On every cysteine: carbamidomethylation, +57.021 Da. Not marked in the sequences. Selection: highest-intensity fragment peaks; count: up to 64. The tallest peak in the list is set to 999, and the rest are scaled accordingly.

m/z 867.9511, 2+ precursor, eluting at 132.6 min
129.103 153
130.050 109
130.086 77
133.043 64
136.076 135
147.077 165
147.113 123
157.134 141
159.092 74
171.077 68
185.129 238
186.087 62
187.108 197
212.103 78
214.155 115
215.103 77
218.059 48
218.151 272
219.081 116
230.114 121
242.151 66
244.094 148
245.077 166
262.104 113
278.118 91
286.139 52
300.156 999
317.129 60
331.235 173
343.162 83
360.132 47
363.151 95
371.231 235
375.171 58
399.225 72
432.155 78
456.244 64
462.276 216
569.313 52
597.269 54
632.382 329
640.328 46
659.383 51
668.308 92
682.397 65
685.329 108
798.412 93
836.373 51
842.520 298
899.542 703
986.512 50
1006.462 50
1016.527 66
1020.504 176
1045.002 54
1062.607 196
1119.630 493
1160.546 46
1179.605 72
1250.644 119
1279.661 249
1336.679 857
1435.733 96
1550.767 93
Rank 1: IADVGCGYGPIGLMIAK
Reliability: very strong, 99%
Mods: only the fixed ones
Formula: C77H127N19O22S2
Theoretical neutral mass: 1733.8844 Da
Matched intensity: 72%
Backbone bonds with an ion: 14 of 16
Observed mass: 1733.888 Da
Order not fixed by the main ion series: I1-A2, P10-I11
Interpreted peaks: 147.11 y1 +K; 218.15 y2 +A; 331.24 y3 +I; 462.28 y4 +M; 632.38 y6 +GL; 842.52 y8 +PI; 899.54 y9 +G; 1062.61 y10 +Y; 1119.63 y11 +G; 1279.66 y12 +C; 640.33 y12++; 1336.68 y13 +G; 1435.73 y14 +V; 1550.77 y15 +D; 185.13 b2 +IA; 300.16 b3 +D; 399.23 b4 +V; 456.24 b5 +G; 1160.55 b12; 129.10 y1-H2O; 130.09 y1-NH3; 157.13 a2; 371.23 a4; 187.11 int DV-CO; 215.10 int DV; 218.06 int GC; 286.14 int ADV; 317.13 int VGC; 343.16 int ADVG; 375.17 int GYGP; 432.16 int DVGC; 133.04 immonium C(cam); 136.08 immonium Y

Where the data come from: Sample source (organism): Staphylococcus aureus. The sample: material: cytoplasmic proteins; method: label-free nanoLC-MS/MS. The proteins had been digested by trypsin.